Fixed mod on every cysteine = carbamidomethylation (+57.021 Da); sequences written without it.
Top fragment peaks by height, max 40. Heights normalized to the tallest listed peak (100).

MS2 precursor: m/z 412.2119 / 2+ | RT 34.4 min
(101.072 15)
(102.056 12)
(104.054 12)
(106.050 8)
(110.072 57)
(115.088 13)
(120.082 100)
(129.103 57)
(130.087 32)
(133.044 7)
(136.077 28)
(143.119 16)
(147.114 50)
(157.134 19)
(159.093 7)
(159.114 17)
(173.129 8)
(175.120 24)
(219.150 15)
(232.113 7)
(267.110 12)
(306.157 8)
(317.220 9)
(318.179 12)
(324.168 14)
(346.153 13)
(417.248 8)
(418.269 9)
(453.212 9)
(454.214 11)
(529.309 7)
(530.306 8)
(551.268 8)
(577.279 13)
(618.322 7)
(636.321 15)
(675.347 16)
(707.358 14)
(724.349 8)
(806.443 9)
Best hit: VFCVGNK
Probability: 0.99
Modified residues: only the fixed ones | Chemical formula: C36H58N10O10S | Precursor error: +4.2 ppm | Cleavages seen: 5 of 6 | Protein: Clathrin heavy chain (CHC1, A0A1D8PPS9) | Residues: 218-224 | Species: Candida albicans | Neutral mass: 822.409 Da | Residues whose order the peaks leave open: G5-N6
Matched peaks: F immonium 120.082; y1-H2O 129.103; y1-NH3 130.087; C(cam) immonium 133.044; y1 147.114; a2 219.150; y3 318.179; y4 417.248; y5 577.279; y6 724.349

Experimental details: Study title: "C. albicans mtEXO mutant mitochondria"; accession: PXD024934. The analysed material came from Candida albicans. Experimental condition: material: isolated mitochondria; extract: FASP trypsin digest. Digestion was done with trypsin. MS/MS on LTQ Orbitrap Elite, fragmentation by HCD.